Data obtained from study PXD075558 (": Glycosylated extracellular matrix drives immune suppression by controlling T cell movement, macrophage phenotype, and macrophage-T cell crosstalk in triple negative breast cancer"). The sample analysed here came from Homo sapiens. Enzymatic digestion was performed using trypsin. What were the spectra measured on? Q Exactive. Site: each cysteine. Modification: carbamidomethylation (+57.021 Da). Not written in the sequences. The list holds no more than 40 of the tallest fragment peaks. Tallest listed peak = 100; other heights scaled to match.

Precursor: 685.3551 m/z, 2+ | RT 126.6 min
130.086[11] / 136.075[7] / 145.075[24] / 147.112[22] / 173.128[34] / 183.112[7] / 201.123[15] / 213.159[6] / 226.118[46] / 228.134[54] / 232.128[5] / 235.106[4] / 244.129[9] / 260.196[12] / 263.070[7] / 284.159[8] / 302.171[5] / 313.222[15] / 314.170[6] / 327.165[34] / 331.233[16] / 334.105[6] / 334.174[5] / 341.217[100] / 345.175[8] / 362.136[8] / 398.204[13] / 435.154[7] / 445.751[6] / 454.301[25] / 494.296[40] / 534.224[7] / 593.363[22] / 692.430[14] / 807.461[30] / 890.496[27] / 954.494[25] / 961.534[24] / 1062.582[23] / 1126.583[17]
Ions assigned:
m/z 130.086: y1-NH3+
m/z 136.075: immonium Y
m/z 147.112: y1+
m/z 173.128: internal-VT-CO
m/z 183.112: internal-VT-H2O
m/z 201.123: internal-VT
m/z 226.118: b2-H2O+
m/z 235.106: internal-YA
m/z 244.129: b2+
m/z 260.196: y2+
m/z 263.070: internal-M(+15.99)D
m/z 313.222: y3-H2O+
m/z 314.170: internal-DVV
m/z 327.165: b3-H2O+
m/z 331.233: y3+
m/z 334.105: internal-AM(+15.99)D
m/z 334.174: internal-VYA
m/z 345.175: b3+
m/z 362.136: internal-M(+15.99)DV
m/z 398.204: b4-H2O+
m/z 435.154: internal-TAM(+15.99)D
m/z 494.296: y4+
m/z 593.363: y5+
m/z 692.430: y6+
m/z 807.461: y7+
m/z 890.496: y8-CH4SO+
m/z 954.494: y8+
m/z 961.534: y9-CH4SO+
m/z 1062.582: y10-CH4SO+
m/z 1126.583: y10+
Interpretation: (+43.01)-TVTAM(+15.99)DVVYALK
Match confidence: fairly confident
PTMs: carbamylation on the N-terminus and oxidation on M5 | Elemental formula: C60H100N14O20S | Monoisotopic mass: 1368.6959 Da | Bond coverage: 10 of 11 | Protein match: Histone H4 (H4C1, P62805) | Location: 81-92